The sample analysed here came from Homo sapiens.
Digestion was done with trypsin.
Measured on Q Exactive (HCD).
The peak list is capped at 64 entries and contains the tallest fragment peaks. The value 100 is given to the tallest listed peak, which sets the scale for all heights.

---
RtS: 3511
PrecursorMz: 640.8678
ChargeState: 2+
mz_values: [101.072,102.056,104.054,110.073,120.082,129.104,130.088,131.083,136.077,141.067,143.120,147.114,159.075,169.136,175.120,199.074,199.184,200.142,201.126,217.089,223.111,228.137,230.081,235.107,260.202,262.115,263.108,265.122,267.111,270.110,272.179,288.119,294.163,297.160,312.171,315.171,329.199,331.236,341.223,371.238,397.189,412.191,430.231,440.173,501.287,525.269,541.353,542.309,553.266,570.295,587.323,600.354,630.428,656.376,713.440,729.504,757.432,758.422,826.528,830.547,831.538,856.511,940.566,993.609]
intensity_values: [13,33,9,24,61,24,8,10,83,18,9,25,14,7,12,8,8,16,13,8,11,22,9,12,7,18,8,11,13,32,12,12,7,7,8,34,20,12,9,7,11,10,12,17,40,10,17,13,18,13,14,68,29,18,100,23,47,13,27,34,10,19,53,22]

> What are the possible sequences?
ASEYTVSLVAIK [secure]

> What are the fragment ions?
102.056	imm E
129.104	y1-H2O
130.088	y1-NH3
131.083	a2
136.077	imm Y
141.067	b2-H2O
147.114	y1
159.075	b2
260.202	y2
270.110	b3-H2O
288.119	b3
331.236	y3
630.428	y6
729.504	y7
830.547	y8
993.609	y9

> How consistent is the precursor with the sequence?
With a calculated m/z of 640.8585, the error comes to +14.6 ppm.

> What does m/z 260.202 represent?
The ion observed at m/z 260.202 is y2. It represents the last 2 residues (IK), charge 1+.

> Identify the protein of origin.
Fibronectin (FN1, P02751), residues 1059 to 1070.

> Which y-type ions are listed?
y1, y2, y3, y6, y7, y8 and y9.